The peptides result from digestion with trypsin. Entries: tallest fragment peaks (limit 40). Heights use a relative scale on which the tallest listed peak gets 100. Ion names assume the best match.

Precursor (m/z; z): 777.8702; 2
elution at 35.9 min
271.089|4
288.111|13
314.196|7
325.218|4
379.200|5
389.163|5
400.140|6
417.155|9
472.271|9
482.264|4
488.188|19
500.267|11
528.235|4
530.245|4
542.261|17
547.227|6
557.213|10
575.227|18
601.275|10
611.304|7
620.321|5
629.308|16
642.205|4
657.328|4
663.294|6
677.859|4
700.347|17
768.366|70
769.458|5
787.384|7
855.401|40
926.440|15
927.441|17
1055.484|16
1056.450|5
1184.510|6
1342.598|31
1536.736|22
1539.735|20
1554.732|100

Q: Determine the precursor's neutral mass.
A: Neutral mass: 1553.726 Da; formula: (m/z − 1.00728) × 2.

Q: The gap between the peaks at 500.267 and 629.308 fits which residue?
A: A difference of 129.041 is observed; it matches glutamate (E), residue mass 129.043.

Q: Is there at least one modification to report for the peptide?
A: Negative.

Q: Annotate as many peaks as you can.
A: 482.26 -> b5-18, 500.27 -> b5, 528.24 -> y9(2+), 542.26 -> y4, 611.30 -> b6-18, 629.31 -> b6, 663.29 -> y12-17(2+), 700.35 -> b7, 768.37 -> y6, 787.38 -> b8, 855.40 -> y7, 926.44 -> y8, 927.44 -> y8 13C, 1055.48 -> y9, 1184.51 -> y10, 1342.60 -> y12, 1554.73 -> parent

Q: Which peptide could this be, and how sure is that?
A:
#1 LVTGEEASPEYFGR - 99%